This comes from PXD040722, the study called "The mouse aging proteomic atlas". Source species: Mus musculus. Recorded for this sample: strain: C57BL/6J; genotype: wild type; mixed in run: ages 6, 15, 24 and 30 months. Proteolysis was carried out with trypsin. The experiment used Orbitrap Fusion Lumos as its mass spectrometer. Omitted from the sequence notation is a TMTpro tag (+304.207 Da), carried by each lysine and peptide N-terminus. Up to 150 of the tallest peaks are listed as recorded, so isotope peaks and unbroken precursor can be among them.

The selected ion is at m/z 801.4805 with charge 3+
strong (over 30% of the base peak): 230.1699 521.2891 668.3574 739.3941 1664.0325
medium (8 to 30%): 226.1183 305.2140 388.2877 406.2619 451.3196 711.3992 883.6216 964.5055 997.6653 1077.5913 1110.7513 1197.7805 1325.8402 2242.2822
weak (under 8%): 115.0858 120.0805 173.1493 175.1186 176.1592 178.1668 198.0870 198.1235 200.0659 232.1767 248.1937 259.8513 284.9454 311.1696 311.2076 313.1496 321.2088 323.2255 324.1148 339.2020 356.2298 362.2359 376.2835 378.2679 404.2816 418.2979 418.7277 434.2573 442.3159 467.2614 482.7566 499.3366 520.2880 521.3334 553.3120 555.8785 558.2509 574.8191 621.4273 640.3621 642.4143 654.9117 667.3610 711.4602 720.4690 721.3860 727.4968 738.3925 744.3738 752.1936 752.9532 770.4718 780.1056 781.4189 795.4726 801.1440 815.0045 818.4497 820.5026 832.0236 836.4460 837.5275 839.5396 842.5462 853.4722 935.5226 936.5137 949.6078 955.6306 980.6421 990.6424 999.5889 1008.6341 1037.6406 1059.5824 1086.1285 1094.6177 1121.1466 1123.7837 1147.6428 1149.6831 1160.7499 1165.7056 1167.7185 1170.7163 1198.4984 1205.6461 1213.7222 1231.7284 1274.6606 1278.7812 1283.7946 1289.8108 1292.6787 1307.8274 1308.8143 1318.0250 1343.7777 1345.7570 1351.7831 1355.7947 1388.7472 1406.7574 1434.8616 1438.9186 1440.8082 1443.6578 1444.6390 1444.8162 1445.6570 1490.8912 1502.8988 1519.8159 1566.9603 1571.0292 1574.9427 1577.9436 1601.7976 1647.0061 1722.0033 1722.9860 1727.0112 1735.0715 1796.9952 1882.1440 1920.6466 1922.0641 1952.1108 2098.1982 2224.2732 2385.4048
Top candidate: TDFAPQLQSLNKK
Match confidence: 99%
Molecular formula: C90[13C]21H183N21[15N]6O30 | Monoisotopic mass: 2401.4151 Da | Mass error: +1.9 ppm | Explained intensity: 61% | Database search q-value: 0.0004 | Protein match: Serine hydrolase BPHL (Bphl, Q8R164) | Residues: 75-87 | Protein's organism: Mus musculus
Peak labels: 739.3941 [b4], 521.2891 [b2], 668.3574 [b3], 1664.0325 [y9], 1197.7805 [y5], 451.3196 [y1], 964.5055 [b6], 305.2140 [whole tag], 226.1183 [int. PQ], 711.3992 [a4], 997.6653 [y3], 406.2619 [b1], 1325.8402 [y6], 1077.5913 [b7], 883.6216 [y2], 1110.7513 [y4], 1205.6461 [b8], 640.3621 [a3], 339.2020 [int. PQL], 467.2614 [int. PQLQ], 1647.0061 [y9-NH3], 1735.0715 [y10], 555.8785 [y4^2], 1882.1440 [y11], 936.5137 [a6], 1308.8143 [y6-NH3], 1438.9186 [y7], 1292.6787 [b9], 198.1235 [int. PQ-CO], 721.3860 [b4-H2O], 378.2679 [a1], 1952.1108 [b12], 795.4726 [precursor-H2O^3], 1519.8159 [b11], 120.0805 [imm(F)], 499.3366 [y3^2], 1274.6606 [b9-H2O], 836.4460 [b5], 654.9117 [y6-NH3^2], 1388.7472 [b10-NH3], 442.3159 [y2^2], 1307.8274 [y6-H2O], 980.6421 [y3-NH3], 1059.5824 [b7-H2O]